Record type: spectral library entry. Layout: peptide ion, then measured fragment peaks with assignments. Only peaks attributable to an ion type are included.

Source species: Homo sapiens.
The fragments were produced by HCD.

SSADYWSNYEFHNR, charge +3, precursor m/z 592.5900
102.056 = 23% E immonium; 110.072 = 9% H immonium; 120.081 = 16% F immonium
136.076 = 100% Y immonium; 147.077 = 46% a2; 157.061 = 15% b2-H2O
159.077 = 13% int(SA); 159.092 = 69% W immonium; 175.072 = 32% b2
175.119 = 13% y1; 187.072 = 10% int(AD); 228.098 = 23% b3-H2O
289.162 = 12% y2; 426.222 = 13% y3; 573.291 = 18% y4
626.781 = 14% y9++; 702.336 = 22% y5; 865.393 = 17% y6
979.434 = 23% y7; 1066.470 = 42% y8
P(correct): 0.90

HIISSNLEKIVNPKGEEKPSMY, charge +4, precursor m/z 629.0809
102.055 = 12% E immonium; 110.071 = 92% H immonium; 136.075 = 17% Y immonium
182.081 = 33% y1; 223.155 = 100% a2; 226.154 = 60% int(PK)
251.149 = 82% b2; 313.121 = 13% y2; 364.234 = 21% b3
451.264 = 12% b4; 497.206 = 37% y4; 538.296 = 13% b5
568.324 = 27% b10++; 583.277 = 32% y10++; 617.860 = 20% b11++
624.578 = 14% precursor-H2O++++; 624.828 = 33% precursor-NH3++++; 625.078 = 24% precursor-NH3++++ isotope
652.337 = 79% b6; 666.367 = 20% b12-NH3++; 674.879 = 24% b12++
689.837 = 20% y12++; 717.363 = 35% y19+++; 746.378 = 29% y13++
755.056 = 64% y20+++; 765.425 = 40% b7; 792.753 = 24% y21+++
810.421 = 43% y14++; 874.946 = 28% y15++; 894.466 = 48% b8
940.405 = 94% y8; 1075.536 = 16% y19++; 1076.034 = 22% y19++ isotope
1165.558 = 14% y10
P(correct): 0.99